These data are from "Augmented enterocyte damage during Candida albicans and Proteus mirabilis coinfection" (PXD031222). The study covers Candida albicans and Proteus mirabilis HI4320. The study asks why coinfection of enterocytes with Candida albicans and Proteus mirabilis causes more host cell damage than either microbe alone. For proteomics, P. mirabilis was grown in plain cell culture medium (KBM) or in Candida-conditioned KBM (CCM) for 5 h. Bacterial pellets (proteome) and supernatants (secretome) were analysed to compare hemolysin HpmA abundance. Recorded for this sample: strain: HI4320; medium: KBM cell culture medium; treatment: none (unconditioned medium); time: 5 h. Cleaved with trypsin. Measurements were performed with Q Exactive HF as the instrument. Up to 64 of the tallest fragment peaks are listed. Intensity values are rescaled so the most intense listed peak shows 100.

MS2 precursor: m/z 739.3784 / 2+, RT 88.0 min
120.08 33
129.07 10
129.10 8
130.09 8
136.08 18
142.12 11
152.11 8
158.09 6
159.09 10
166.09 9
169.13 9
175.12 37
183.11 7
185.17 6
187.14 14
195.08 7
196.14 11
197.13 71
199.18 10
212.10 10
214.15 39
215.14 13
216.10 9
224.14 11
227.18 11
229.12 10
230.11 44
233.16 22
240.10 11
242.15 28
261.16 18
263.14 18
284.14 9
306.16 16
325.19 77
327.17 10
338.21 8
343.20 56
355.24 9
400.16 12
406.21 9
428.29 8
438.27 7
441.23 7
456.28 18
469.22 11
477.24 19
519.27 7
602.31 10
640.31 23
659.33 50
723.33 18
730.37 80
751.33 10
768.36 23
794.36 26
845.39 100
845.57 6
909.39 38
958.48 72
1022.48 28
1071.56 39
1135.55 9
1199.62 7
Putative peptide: LTQLLDAGM[+15.9949]NVMR - high, 99%
Monoisotopic mass: 1476.7429 Da; Precursor mass error: -0.4 ppm; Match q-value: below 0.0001; Protein: Pyruvate kinase (pykF, B4EWN5); Location: 20-32; Taxon: Proteus mirabilis; Neutral mass: 1476.742 Da; Order not shown by the fragments: L1-T2, G8-M9, N10-V11
Annotated peaks:
  158.09 y1-NH3
  175.12 y1
  187.14 a2
  197.13 b2-H2O
  215.14 b2
  306.16 y2
  325.19 b3-H2O
  343.20 b3
  355.24 internal QLL
  428.29 a4
  438.27 b4-H2O
  456.28 b4
  519.27 y4
  602.31 y5-CH4SO
  659.33 y6-CH4SO
  723.33 y6
  730.37 y7-CH4SO
  794.36 y7
  845.39 y8-CH4SO
  909.39 y8
  958.48 y9-CH4SO
  1022.48 y9
  1071.56 y10-CH4SO
  1135.55 y10
  1199.62 y11-CH4SO